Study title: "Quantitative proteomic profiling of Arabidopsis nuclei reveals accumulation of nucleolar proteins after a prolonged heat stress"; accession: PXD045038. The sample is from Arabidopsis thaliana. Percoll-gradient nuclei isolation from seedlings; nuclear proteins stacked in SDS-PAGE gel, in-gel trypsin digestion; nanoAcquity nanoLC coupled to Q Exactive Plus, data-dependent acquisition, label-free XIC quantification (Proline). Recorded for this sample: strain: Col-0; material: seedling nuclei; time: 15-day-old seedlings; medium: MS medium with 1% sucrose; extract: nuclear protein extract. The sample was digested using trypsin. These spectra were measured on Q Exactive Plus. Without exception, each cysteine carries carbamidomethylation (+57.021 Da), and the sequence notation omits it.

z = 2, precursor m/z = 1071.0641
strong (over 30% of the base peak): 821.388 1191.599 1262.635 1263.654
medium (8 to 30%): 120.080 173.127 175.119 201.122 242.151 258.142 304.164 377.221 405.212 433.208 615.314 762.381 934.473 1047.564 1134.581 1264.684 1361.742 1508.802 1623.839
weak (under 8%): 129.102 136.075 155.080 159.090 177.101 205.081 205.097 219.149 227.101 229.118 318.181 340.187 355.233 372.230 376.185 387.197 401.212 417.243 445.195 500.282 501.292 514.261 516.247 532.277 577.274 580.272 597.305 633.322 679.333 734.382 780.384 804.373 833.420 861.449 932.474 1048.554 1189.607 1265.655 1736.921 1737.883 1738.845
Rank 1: TVGFLDFVAGSLIPFCLER (high, 99%)
Mods: only the fixed ones; Elemental formula: C100H153N23O27S; Share of listed intensity explained: 77%; Backbone bonds with an ion: 16 of 18; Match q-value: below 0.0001; Order not shown by the fragments: T1-V2, P14-F15
Assignments:
- y6, 821.388
- y11, 1262.635
- y10, 1191.599
- y12, 1361.742
- y7, 934.473
- immonium F, 120.080
- a2, 173.127
- b2, 201.122
- y1, 175.119
- y8, 1047.564
- b3, 258.142
- b7-H2O, 762.381
- b6-H2O, 615.314
- y14, 1623.839
- y9, 1134.581
- int(GFLD), 433.208
- y13, 1508.802
- y2, 304.164
- b4, 405.212
- y4, 577.274
- int(GF-CO), 177.101
- y6-NH3, 804.373
- int(GF), 205.097
- b4-H2O, 387.197
- int(FLD), 376.185
- b6, 633.322
- int(GFL), 318.181
- b5-H2O, 500.282
- b7, 780.384
- b8-H2O, 861.449
- y3, 417.243
- y15, 1736.921
- b9-H2O, 932.474
- int(LD), 229.118
- b12-H2O, 1189.607